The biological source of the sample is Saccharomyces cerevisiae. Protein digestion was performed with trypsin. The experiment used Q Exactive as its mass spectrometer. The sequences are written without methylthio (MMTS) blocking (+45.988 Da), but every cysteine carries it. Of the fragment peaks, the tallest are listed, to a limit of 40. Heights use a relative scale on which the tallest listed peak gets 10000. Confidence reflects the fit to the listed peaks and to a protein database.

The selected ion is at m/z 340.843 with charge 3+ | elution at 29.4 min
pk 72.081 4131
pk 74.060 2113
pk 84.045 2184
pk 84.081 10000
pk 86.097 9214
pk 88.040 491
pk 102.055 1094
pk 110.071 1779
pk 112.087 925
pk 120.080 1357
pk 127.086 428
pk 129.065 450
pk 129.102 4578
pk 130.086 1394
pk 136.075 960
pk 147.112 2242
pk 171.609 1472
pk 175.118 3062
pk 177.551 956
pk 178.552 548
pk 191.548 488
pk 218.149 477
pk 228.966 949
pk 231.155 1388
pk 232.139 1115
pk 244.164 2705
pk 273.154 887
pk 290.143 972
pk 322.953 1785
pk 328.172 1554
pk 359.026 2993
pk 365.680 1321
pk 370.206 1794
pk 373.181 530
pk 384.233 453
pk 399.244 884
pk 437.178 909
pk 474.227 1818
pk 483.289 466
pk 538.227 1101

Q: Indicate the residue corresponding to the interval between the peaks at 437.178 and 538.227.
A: Measured gap 101.049 versus residue mass 101.048: a match to threonine (T).

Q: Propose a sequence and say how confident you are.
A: KGSPLTM[+15.9949]DR [confident, 99%]

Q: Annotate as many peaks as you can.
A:
  175.12 y1
  290.14 y2
  437.18 y3
  538.23 y4
  273.15 b3
  370.21 b4
  483.29 b5
  373.18 y3-CH4SO
  474.23 y4-CH4SO
  365.68 y6-H2O 2+
  74.06 imm T
  84.08 imm K-NH3
  86.10 imm L/I
  88.04 imm D
  112.09 imm R-NH3